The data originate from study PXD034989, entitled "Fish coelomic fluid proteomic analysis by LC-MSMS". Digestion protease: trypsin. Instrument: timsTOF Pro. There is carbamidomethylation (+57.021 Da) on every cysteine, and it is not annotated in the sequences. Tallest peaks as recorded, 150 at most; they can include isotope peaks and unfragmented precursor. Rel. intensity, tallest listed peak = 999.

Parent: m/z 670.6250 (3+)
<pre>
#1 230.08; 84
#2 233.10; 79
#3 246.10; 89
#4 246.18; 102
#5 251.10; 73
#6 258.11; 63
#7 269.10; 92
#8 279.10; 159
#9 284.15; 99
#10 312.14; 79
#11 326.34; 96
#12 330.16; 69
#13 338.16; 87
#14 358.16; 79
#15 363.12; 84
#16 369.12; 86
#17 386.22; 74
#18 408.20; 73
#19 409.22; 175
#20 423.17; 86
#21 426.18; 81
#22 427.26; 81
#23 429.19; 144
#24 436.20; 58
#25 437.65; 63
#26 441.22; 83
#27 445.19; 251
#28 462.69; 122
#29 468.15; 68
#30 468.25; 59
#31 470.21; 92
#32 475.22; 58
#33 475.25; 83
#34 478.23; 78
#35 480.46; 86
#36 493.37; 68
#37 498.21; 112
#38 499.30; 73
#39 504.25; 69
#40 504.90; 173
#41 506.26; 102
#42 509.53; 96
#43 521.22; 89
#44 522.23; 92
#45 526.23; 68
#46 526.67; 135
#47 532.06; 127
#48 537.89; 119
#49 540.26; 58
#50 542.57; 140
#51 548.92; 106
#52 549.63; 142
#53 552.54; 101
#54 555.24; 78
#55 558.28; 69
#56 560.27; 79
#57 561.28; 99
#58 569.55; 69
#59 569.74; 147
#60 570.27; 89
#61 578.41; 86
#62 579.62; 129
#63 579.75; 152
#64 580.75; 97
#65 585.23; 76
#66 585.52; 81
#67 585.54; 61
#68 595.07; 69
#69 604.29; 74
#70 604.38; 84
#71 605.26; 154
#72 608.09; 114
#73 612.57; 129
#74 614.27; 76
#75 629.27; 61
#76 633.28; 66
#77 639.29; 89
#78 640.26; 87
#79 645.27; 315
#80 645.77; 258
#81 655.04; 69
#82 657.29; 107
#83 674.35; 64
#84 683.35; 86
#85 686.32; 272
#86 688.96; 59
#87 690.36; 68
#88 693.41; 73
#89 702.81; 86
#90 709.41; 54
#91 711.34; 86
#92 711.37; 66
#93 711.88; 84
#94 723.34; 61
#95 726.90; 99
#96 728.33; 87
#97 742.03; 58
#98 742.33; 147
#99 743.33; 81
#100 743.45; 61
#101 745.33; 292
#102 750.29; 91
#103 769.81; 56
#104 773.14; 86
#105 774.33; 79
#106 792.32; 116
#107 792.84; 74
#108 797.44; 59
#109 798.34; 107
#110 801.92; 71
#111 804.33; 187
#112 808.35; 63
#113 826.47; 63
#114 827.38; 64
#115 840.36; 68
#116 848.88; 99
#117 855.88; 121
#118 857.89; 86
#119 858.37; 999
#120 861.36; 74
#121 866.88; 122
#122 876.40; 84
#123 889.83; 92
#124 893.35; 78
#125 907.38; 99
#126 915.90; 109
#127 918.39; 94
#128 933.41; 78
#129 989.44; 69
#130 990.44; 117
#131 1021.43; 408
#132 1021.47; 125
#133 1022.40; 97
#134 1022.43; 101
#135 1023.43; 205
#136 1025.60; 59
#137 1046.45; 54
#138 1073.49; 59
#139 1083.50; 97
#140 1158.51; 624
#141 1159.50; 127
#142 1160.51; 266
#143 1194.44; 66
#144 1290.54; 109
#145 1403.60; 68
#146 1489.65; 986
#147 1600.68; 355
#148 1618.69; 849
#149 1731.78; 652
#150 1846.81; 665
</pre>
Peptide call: YDLESIMHYGDNYFSR (99%)
PTMs: none
Formula: C90H124N22O29S
Theoretical neutral mass: 2008.8625 Da
Assignments: 409.22 [y3]; 686.32 [y5]; 858.37 [y7]; 1021.43 [y8]; 1158.51 [y9]; 579.75 [y9^2]; 645.27 [y10^2]; 1489.65 [y12]; 745.33 [y12^2]; 1618.69 [y13]; 1731.78 [y14]; 1846.81 [y15]; 279.10 [b2]; 521.22 [b4]; 989.44 [b8]; 605.26 [b10^2]; 918.39 [b15^2]; 840.36 [y7-18]; 1600.68 [y13-18]; 857.89 [y14-17^2]; 792.32 [b13-18^2]; 251.10 [a2]; 230.08 [int(DN)]; 358.16 [int(DLE)]; 445.19 [int(DLES)]; 645.77 [y10^2 iso1]; 1022.43 [y8 iso1]; 1159.50 [y9 iso1]